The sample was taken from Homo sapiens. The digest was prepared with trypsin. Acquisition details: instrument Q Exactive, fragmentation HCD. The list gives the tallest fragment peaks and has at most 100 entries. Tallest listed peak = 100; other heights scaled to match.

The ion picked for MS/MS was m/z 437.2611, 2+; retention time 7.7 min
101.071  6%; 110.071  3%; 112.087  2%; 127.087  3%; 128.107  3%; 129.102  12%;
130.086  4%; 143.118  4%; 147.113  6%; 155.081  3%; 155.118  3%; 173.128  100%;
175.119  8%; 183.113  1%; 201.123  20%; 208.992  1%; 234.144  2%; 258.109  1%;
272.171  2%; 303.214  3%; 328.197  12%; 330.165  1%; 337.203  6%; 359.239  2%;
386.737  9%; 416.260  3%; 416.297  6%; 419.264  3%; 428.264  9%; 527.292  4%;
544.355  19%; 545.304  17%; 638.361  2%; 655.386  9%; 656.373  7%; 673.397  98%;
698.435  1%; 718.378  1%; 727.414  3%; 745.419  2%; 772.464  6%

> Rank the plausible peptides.
1. TVEQLRK - 0.99

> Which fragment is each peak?
ion	m/z
a2	173.128
y5	673.397
b2	201.123
y4	544.355
y1-H2O	129.102
y5-H2O++	328.197
y5-H2O	655.386
y6++	386.737
y5-NH3	656.373
y5++	337.203
imm Q	101.071
y6	772.464
y1	147.113
y3	416.297
int. EQLR	527.292
y1-NH3	130.086
y2	303.214
b6	727.414
imm R-NH3	112.087
int. EQ	258.109
b3	330.165
b2-H2O	183.113

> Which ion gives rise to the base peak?
The ion a2 accounts for m/z 173.128: the first 2 residues (TV), charge 1+, minus CO.

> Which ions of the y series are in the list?
y1, y2, y3, y4, y5 and y6.

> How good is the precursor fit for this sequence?
Error -0.4 ppm vs. calculated m/z 437.2613.

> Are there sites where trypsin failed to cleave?
The sequence shows 1: after R6.